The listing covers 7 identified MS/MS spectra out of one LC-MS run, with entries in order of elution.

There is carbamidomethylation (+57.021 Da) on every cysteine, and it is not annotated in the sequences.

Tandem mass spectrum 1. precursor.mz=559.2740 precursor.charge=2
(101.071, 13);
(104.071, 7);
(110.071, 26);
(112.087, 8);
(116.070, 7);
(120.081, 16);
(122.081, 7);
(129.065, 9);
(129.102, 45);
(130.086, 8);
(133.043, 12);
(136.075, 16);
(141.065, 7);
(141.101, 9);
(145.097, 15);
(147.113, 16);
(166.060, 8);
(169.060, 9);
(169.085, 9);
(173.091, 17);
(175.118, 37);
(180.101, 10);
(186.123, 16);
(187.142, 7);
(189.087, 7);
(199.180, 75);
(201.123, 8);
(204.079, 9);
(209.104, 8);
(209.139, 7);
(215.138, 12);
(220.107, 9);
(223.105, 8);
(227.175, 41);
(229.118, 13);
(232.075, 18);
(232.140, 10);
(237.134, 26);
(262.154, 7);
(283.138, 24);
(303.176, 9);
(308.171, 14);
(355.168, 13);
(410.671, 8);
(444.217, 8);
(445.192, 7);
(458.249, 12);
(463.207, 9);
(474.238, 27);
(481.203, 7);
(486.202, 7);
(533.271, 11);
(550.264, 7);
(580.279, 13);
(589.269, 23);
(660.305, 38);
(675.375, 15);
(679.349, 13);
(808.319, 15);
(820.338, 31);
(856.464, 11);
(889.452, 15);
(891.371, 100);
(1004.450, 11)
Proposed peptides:
- ILACADANNR - high, 99%
Chemical formula: C44H76N16O16S
Cleavages seen: 7 of 9
Precursor neutral mass: 1116.533 Da
Explained peaks: y1 175.118, y4 474.238, y5 589.269, y6 660.305, y7 820.338, y7^2 410.671, y8 891.371, y9 1004.450, b2 227.175, b4 458.249, a2 199.180, precursor-H2O^2 550.264, imm(R-NH3) 112.087, imm(C(cam)) 133.043

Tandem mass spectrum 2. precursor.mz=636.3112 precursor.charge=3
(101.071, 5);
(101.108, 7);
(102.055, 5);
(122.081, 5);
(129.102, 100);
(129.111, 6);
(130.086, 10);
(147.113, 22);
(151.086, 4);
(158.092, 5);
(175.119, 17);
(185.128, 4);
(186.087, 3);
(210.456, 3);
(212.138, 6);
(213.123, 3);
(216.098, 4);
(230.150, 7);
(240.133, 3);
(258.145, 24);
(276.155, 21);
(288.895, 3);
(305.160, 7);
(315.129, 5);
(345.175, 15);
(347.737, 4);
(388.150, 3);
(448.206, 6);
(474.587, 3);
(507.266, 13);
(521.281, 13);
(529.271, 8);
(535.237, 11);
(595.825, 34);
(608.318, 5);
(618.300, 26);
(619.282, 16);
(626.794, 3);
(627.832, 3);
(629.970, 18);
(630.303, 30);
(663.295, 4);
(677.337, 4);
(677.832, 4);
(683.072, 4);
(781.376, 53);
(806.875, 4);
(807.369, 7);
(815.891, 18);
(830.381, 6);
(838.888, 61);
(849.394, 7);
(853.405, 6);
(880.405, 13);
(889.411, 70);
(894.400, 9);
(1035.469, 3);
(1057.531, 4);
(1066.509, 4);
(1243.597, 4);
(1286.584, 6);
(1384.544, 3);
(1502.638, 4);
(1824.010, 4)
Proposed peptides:
- KTN[Deamidated]GGVRDEVSVQSGDEK via the M+1 peak - fairly high, 90%
Chemical formula: C76H128N24O33
Cleavages seen: 9 of 17
Protein's organism: Marchantia polymorpha
Precursor neutral mass: 1905.912 Da (M+1 peak)
Explained peaks: y1 147.113, y2 276.155, y4 448.206, y5 535.237, y6 663.295, y8 849.394, y15^2 781.376, y16^2 838.888, y17^2 889.411, b2 230.150, b3 345.175, b10 1057.531, b10^2 529.271, b16^2 815.891, b17^2 880.405, y1-H2O 129.102, y1-NH3 130.086, y2-H2O 258.145, y16-NH3^2 830.381, b2-H2O 212.138, b2-NH3 213.123, b13-H2O^2 677.337, b13-NH3^2 677.832, b16-H2O^2 806.875, b16-NH3^2 807.369, a1 101.108, precursor-H2O^3 629.970, precursor-NH3^3 630.303, internal QS 216.098, imm(Q) 101.071, imm(E) 102.055

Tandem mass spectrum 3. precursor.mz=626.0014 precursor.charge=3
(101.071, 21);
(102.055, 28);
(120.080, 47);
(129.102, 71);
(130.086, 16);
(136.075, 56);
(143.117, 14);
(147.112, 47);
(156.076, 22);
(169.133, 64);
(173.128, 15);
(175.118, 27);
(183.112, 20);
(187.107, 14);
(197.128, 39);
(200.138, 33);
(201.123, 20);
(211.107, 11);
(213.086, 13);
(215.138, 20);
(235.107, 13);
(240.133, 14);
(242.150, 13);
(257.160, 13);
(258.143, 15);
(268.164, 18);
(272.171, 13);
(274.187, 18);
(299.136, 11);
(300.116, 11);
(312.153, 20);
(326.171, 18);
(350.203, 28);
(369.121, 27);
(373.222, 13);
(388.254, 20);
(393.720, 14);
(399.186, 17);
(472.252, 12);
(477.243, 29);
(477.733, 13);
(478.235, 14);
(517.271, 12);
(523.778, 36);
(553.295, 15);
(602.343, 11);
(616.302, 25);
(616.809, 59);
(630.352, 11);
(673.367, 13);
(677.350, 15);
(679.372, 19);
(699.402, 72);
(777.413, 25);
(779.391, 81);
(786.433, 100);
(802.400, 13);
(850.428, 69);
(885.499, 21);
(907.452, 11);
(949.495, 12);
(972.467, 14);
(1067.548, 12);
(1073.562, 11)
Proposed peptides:
- AKNYPVESTVSPDVLQK via the M+1 peak - high, 99%
Chemical formula: C83H135N21O28
Cleavages seen: 10 of 16
Precursor neutral mass: 1874.982 Da (M+1 peak)
Explained peaks: y1 147.112, y3 388.254, y5 602.343, y6 699.402, y6^2 350.203, y7 786.433, y7^2 393.720, y8 885.499, b2 200.138, b4 477.243, b6 673.367, b7 802.400, y1-H2O 129.102, y1-NH3 130.086, y2-H2O 257.160, y2-NH3 258.143, b2-NH3 183.112, b9-H2O 972.467, internal SPD 300.116, internal PDV 312.153, internal PVE 326.171, internal VSPD 399.186, internal PDVLQ 553.295, imm(Q) 101.071, imm(E) 102.055, imm(Y) 136.075

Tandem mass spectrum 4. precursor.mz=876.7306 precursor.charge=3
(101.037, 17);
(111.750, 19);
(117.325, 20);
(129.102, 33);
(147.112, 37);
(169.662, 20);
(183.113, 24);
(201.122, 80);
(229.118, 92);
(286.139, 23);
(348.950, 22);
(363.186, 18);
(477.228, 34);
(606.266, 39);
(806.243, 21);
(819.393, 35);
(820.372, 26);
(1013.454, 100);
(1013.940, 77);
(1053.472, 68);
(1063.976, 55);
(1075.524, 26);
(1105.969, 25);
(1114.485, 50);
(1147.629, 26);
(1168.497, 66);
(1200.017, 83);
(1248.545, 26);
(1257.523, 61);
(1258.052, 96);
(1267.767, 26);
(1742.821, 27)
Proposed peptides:
- IDGNTTGEDRESAIDSFNVENSEK via the M+1 peak - high, 99%
Chemical formula: C106H167N31O47
Cleavages seen: 13 of 23
Protein's organism: Marchantia polymorpha
Precursor neutral mass: 2627.170 Da (M+1 peak)
Explained peaks: y1 147.112, y3 363.186, y4 477.228, y5 606.266, y7 819.393, y9 1053.472, y10 1168.497, y18^2 1013.454, y19^2 1063.976, y20^2 1114.485, y22^2 1200.017, y23^2 1257.523, b2 229.118, b3 286.139, y1-H2O 129.102, y20-NH3^2 1105.969, y23-H2O^2 1248.545, a2 201.122

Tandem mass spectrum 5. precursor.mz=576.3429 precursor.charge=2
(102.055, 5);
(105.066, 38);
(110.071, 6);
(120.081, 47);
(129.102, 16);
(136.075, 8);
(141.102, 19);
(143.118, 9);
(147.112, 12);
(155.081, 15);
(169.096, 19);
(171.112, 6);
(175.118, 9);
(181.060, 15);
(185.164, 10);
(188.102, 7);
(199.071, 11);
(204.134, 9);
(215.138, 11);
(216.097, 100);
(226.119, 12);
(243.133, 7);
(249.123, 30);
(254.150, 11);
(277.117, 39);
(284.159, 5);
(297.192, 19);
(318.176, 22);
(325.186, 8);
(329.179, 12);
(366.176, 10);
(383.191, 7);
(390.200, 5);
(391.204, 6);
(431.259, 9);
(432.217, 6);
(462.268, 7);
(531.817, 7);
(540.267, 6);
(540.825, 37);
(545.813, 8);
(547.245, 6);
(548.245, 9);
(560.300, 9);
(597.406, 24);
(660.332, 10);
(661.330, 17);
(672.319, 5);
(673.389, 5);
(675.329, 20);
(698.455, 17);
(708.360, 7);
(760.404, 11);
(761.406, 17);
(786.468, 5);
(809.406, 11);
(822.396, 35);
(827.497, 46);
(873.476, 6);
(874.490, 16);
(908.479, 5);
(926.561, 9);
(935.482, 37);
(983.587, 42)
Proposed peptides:
- APGVQ[Deamidated]TPLIVR - high, 99%
Chemical formula: C52H90N14O15
Cleavages seen: 7 of 10
Precursor neutral mass: 1150.671 Da
Explained peaks: y1 175.118, y5 597.406, y6 698.455, y7 827.497, y8 926.561, y9 983.587, y10^2 540.825, b2 169.096, b3 226.119, b4 325.186, y10-H2O^2 531.817, a2 141.102, a4 297.192, internal PGV 254.150, internal PGVQ[Deamidated] 383.191

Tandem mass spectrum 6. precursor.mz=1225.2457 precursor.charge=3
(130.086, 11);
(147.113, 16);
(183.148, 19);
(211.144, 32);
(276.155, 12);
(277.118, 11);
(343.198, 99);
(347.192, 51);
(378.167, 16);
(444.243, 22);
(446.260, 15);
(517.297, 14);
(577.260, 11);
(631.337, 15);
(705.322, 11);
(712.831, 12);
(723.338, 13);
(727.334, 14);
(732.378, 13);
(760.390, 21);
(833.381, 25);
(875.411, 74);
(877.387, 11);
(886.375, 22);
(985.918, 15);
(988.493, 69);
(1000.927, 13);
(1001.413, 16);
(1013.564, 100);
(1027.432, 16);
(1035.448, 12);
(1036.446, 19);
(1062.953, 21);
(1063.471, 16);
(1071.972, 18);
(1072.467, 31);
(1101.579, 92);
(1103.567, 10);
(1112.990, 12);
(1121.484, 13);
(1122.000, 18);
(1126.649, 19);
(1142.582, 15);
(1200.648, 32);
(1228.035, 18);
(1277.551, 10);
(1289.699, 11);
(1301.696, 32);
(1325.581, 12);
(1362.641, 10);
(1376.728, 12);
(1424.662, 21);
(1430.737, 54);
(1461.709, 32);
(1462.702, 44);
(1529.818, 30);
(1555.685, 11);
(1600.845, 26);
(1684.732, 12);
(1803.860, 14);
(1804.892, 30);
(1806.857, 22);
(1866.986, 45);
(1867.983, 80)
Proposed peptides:
- ATPDGERPGSVEEVMESGDGAAVETVLLDENAVAEK via the M+2 peak - high, 99%
Chemical formula: C152H247N41O62S
Cleavages seen: 21 of 35
Precursor neutral mass: 3672.715 Da (M+2 peak)
Explained peaks: y1 147.113, y2 276.155, y3 347.192, y4 446.260, y5 517.297, y6 631.337, y7 760.390, y8 875.411, y9 988.493, y10 1101.579, y11 1200.648, y12 1301.696, y13 1430.737, y14 1529.818, y15 1600.845, b7 727.334, b13 1325.581, b14 1424.662, b14^2 712.831, b15 1555.685, b16 1684.732, b20^2 1000.927, b21^2 1036.446, b22^2 1071.972, b23^2 1121.484, y1-NH3 130.086, b17-H2O^2 877.387, b21-H2O^2 1027.432, b22-H2O^2 1062.953, b23-NH3^2 1112.990, b25-NH3^2 1228.035, b26-NH3^2 1277.551, b22^2 13C 1072.467

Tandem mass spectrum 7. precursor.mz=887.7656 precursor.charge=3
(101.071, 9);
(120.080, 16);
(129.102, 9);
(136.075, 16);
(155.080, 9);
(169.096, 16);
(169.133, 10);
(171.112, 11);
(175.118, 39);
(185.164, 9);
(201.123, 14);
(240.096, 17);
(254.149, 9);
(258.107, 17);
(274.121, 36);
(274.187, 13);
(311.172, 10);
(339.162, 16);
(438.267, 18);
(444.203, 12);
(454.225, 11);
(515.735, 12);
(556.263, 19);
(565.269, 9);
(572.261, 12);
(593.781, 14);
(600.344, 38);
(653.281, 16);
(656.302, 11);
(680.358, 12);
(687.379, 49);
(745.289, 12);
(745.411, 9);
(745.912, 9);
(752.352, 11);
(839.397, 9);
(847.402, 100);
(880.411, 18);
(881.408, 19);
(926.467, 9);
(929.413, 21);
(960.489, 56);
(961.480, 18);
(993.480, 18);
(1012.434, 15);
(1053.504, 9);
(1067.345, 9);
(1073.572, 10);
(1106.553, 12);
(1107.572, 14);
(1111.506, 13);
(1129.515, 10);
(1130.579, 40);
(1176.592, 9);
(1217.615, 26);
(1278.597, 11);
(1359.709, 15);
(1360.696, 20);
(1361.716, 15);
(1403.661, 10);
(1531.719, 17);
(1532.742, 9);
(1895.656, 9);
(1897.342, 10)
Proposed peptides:
- ICPVCDLATVGADASGLLCSPTQVR via the M+1 peak - high, 99%
Chemical formula: C110H186N32O38S3
Cleavages seen: 12 of 24
Precursor neutral mass: 2660.275 Da (M+1 peak)
Explained peaks: y1 175.118, y2 274.187, y5 600.344, y6 687.379, y7 847.402, y8 960.489, y9 1073.572, y10 1130.579, y11 1217.615, b2 274.121, b6 745.289, b8 929.413, b10-H2O 1111.506, internal GL 171.112, internal TV 201.123, internal ADA 258.107, internal PVCDLA 656.302, imm(Q) 101.071

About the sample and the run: Sample: Marchantia polymorpha. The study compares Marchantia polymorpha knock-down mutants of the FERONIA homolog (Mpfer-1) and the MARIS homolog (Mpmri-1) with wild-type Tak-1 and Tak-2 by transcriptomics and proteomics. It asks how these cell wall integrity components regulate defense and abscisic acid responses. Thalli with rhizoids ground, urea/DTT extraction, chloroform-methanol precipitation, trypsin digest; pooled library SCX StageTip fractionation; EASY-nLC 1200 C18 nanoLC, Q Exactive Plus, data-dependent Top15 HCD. Digested with trypsin. Acquired on Q Exactive Plus with HCD.